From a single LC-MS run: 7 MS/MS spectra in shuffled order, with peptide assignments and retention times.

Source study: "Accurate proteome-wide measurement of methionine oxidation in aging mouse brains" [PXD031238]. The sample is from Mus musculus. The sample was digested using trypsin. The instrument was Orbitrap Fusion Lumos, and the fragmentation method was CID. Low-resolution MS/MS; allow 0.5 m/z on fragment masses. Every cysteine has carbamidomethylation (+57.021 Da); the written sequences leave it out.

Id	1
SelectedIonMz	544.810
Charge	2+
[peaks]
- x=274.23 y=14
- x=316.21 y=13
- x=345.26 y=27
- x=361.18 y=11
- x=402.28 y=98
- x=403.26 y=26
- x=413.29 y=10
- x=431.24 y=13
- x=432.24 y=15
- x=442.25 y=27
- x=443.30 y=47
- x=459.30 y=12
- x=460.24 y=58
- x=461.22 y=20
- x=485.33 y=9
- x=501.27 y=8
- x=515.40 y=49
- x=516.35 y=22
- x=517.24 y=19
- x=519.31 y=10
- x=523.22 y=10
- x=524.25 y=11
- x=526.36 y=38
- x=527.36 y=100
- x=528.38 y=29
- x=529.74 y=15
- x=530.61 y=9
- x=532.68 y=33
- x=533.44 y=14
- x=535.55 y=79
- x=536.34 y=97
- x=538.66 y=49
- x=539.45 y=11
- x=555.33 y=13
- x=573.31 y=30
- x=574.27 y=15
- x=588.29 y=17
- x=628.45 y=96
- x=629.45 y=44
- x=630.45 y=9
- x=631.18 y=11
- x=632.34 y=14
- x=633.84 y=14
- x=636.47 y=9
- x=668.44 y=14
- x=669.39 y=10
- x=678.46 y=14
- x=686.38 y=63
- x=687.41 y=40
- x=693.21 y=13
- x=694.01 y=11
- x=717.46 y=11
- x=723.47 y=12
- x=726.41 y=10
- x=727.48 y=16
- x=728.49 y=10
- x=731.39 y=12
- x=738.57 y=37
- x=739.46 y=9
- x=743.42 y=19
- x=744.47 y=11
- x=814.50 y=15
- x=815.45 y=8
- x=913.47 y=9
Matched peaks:
m/z 274.23: y2 +VR
m/z 345.26: y3 +A
m/z 402.28: y4 +G
m/z 515.40: y5 +I
m/z 628.45: y6 +L
m/z 727.48: y7 +V
m/z 361.18: b4
m/z 460.24: b5 +V
m/z 573.31: b6 +L
m/z 686.38: b7 +I
m/z 743.42: b8 +G
m/z 814.50: b9 +A
m/z 913.47: b10 +V
m/z 442.25: b5-H2O
m/z 555.33: b6-H2O
m/z 668.44: b7-H2O
m/z 535.55: prec-H2O^2
m/z 403.26: y4 iso1
m/z 461.22: b5 iso1
m/z 516.35: y5 iso1
m/z 574.27: b6 iso1
m/z 629.45: y6 iso1
m/z 744.47: b8 iso1
m/z 815.45: b9 iso1
First choice: SGDTVLIGAVR picked at isotope +1
Est. probability: 0.90
Other possibilities: M[Oxidation]ALALLDAVR (0.05)
Retention time: 40.9 min

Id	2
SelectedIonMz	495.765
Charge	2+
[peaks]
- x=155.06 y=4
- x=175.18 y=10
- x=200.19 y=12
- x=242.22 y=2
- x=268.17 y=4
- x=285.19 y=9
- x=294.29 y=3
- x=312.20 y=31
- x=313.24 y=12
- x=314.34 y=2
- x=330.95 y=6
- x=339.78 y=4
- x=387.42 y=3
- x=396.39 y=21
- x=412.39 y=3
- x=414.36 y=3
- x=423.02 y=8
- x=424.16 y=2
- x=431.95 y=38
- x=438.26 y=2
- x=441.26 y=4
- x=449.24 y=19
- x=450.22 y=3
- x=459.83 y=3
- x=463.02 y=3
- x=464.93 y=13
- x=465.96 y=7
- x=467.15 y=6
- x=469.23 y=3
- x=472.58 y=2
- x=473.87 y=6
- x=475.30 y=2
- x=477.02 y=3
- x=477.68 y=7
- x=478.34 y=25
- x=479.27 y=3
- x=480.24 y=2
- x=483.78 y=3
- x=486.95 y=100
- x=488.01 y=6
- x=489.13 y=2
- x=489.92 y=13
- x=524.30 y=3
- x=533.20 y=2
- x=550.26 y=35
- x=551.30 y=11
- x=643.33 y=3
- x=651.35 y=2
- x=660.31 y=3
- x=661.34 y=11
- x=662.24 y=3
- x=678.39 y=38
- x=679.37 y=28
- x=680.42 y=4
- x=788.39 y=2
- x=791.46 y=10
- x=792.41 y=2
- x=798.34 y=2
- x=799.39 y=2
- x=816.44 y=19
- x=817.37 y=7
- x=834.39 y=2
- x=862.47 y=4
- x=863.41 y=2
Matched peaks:
m/z 175.18: y1 +R
m/z 312.20: y2 +H
m/z 449.24: y3 +H
m/z 550.26: y4 +T
m/z 678.39: y5 +Q
m/z 791.46: y6 +L
m/z 396.39: y6^2
m/z 862.47: y7 +A
m/z 431.95: y7^2
m/z 200.19: b3 +GAA
m/z 313.24: b4 +L
m/z 441.26: b5 +Q
m/z 816.44: b8 +THH
m/z 294.29: y2-H2O
m/z 660.31: y5-H2O
m/z 524.30: b6-H2O
m/z 798.34: b8-H2O
m/z 285.19: a4
m/z 651.35: a7
m/z 788.39: a8
m/z 661.34: b7-H2O or y5-NH3
m/z 486.95: prec-H2O^2
m/z 450.22: y3 iso1
m/z 551.30: y4 iso1
m/z 792.41: y6 iso1
m/z 817.37: b8 iso1
m/z 863.41: y7 iso1
First choice: GAALQTHHR
Est. probability: 0.99
Retention time: 13.3 min

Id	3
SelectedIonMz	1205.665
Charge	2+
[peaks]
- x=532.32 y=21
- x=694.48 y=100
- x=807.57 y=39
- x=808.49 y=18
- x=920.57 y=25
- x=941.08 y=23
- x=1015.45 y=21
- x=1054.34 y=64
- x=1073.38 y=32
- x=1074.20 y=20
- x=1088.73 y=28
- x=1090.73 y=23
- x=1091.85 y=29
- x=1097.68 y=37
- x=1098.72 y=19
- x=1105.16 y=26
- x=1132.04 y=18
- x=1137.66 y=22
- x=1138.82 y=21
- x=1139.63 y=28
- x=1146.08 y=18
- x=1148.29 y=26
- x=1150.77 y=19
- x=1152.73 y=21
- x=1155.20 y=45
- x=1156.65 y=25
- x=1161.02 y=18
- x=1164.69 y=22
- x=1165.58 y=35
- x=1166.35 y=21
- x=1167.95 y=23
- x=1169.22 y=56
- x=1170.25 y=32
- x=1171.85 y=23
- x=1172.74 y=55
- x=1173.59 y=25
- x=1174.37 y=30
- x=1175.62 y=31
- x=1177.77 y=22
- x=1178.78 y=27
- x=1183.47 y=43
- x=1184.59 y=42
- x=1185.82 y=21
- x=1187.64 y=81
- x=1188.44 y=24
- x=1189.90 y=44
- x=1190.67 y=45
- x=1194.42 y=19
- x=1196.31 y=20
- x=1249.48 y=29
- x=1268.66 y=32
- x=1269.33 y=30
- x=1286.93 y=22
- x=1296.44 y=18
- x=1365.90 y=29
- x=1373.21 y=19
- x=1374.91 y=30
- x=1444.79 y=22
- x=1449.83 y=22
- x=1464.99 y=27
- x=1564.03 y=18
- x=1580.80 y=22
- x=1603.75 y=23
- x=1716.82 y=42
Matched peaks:
m/z 694.48: y6
m/z 807.57: y7 +L
m/z 920.57: y8 +L
m/z 1090.73: y10 +GL
m/z 1177.77: y11 +S
m/z 1365.90: y13 +TS
m/z 1464.99: y14 +V
m/z 1564.03: y15 +V
m/z 941.08: y18^2 +PGY
m/z 1054.34: y20^2 +PE
m/z 1097.68: y21^2 +S
m/z 1603.75: b16
m/z 1716.82: b17 +L
m/z 808.49: y7 iso1
First choice: SESPEPGYVVTSSGLLLPVLLPR
Est. probability: 0.99
Retention time: 82.9 min

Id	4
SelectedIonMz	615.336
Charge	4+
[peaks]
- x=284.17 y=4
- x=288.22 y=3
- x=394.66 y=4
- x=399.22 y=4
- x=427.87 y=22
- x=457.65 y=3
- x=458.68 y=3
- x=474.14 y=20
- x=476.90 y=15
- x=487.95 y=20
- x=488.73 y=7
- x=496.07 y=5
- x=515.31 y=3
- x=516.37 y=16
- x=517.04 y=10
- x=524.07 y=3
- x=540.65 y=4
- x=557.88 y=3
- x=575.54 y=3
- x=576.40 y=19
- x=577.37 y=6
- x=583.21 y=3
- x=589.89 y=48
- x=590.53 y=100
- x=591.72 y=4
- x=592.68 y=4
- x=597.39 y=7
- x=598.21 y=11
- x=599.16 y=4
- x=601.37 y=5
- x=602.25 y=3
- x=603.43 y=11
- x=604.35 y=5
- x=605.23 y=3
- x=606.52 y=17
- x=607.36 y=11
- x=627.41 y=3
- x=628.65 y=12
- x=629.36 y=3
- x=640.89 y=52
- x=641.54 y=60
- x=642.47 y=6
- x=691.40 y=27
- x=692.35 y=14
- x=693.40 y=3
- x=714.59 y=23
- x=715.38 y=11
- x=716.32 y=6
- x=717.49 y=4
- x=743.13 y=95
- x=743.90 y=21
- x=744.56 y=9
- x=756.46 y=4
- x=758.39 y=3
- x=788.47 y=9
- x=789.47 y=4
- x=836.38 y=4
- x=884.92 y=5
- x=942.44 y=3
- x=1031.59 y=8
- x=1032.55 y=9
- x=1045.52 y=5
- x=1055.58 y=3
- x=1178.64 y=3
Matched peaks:
m/z 288.22: y2 +IR
m/z 601.37: y5 +PSE
m/z 640.89: y11^2
m/z 427.87: y11^3
m/z 714.59: y12^2 +F
m/z 476.90: y12^3
m/z 743.13: y13^2 +G
m/z 628.65: y16^3 +DPW
m/z 576.40: b5
m/z 691.40: b6 +D
m/z 788.47: b7 +P
m/z 487.95: b8^2 +W
m/z 1031.59: b9 +G
m/z 516.37: b9^2
m/z 1178.64: b10 +F
m/z 589.89: b10^2
m/z 399.22: y3-H2O
m/z 577.37: b5 iso1
m/z 692.35: b6 iso1
m/z 789.47: b7 iso1
First choice: HLILVDPWGFPLRPTDPSEIR
Est. probability: 0.99
Retention time: 78.1 min

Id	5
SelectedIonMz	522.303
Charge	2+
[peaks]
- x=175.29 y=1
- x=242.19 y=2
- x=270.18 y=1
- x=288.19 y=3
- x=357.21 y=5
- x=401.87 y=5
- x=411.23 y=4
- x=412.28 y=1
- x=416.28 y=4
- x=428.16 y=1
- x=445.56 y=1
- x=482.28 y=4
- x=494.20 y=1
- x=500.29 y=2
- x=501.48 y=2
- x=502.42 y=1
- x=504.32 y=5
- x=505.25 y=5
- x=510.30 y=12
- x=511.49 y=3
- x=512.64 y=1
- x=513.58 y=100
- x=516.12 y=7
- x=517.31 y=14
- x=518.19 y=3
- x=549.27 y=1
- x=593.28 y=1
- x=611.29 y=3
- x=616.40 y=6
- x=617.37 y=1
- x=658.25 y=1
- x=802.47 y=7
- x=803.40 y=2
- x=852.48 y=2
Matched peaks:
m/z 288.19: y2 +LR
m/z 416.28: y3 +Q
m/z 517.31: y4 +T
m/z 616.40: y5 +V
m/z 802.47: y6 +W
m/z 401.87: y6^2
m/z 242.19: b2 +QL
m/z 500.29: y4-NH3
m/z 411.23: b3-NH3
m/z 510.30: b4-NH3
m/z 611.29: b5-NH3
m/z 513.58: prec-H2O^2
m/z 412.28: b3-NH3 iso1
m/z 511.49: b4-NH3 iso1
m/z 518.19: y4 iso1
m/z 617.37: y5 iso1
m/z 803.40: y6 iso1
First choice: QLWVTQLR
Est. probability: 0.99
Retention time: 53.1 min

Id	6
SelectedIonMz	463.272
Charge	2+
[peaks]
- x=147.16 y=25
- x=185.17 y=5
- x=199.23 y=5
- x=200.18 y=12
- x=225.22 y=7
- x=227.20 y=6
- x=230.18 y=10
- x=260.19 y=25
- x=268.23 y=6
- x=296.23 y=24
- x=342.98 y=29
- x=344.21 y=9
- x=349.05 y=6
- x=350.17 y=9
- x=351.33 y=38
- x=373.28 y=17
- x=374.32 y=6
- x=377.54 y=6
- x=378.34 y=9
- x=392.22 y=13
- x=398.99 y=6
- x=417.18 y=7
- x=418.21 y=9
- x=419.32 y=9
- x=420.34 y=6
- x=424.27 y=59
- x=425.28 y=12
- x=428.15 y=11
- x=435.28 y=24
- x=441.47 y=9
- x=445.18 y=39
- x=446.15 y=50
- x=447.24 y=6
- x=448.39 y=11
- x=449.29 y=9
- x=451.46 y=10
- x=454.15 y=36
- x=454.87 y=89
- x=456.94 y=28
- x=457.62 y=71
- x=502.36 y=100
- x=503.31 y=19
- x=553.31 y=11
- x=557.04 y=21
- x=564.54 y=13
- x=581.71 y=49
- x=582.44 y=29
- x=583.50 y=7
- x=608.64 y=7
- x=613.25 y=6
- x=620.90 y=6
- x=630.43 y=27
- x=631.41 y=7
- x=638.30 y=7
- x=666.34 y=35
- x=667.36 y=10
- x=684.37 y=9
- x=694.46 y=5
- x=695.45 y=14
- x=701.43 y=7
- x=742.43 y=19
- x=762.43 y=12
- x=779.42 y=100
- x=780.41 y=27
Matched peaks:
m/z 147.16: y1 +K
m/z 260.19: y2 +I
m/z 373.28: y3 +I
m/z 502.36: y4 +E
m/z 630.43: y5 +Q
m/z 701.43: y6 +A
m/z 351.33: y6^2
m/z 225.22: b2 +[Gln->pyro-Glu]-QI
m/z 296.23: b3 +A
m/z 424.27: b4 +Q
m/z 553.31: b5 +E
m/z 666.34: b6 +I
m/z 779.42: b7 +I
m/z 762.43: b7-NH3
m/z 268.23: a3
m/z 454.15: prec-H2O^2
m/z 374.32: y3 iso1
m/z 425.28: b4 iso1
m/z 503.31: y4 iso1
m/z 631.41: y5 iso1
m/z 667.36: b6 iso1
m/z 780.41: b7 iso1
First choice: [Gln->pyro-Glu]-QIAQEIIK
Est. probability: 0.99
Retention time: 51.4 min

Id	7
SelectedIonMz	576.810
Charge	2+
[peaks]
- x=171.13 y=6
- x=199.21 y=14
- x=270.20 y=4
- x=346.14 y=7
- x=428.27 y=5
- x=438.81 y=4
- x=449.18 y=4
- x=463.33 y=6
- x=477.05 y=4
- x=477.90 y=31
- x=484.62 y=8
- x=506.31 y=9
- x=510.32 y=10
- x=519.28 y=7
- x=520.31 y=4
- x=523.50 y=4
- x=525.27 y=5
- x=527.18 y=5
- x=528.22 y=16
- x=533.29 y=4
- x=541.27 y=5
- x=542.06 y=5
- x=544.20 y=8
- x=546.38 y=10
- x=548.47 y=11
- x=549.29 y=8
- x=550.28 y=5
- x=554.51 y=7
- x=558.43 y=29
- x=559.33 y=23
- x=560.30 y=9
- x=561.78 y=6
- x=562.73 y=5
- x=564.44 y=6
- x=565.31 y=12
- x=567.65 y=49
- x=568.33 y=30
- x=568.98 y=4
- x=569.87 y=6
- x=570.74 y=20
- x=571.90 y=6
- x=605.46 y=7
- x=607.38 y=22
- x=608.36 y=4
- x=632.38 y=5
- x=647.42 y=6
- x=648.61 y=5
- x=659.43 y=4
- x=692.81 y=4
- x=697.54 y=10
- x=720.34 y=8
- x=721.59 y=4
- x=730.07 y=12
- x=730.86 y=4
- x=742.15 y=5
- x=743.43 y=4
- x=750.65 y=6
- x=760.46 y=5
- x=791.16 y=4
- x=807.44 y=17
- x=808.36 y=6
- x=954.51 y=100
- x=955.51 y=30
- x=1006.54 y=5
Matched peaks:
m/z 506.31: y4
m/z 607.38: y5 +T
m/z 720.34: y6 +L
m/z 807.44: y7 +S
m/z 954.51: y8 +F
m/z 477.90: y8^2
m/z 199.21: b2 +VV
m/z 546.38: b5 +FSL
m/z 647.42: b6 +T
m/z 1006.54: b9 +TEE
m/z 171.13: a2
m/z 567.65: prec-H2O^2
m/z 608.36: y5 iso1
m/z 808.36: y7 iso1
m/z 955.51: y8 iso1
First choice: VVFSLTTEEK
Est. probability: 0.99
Retention time: 44.5 min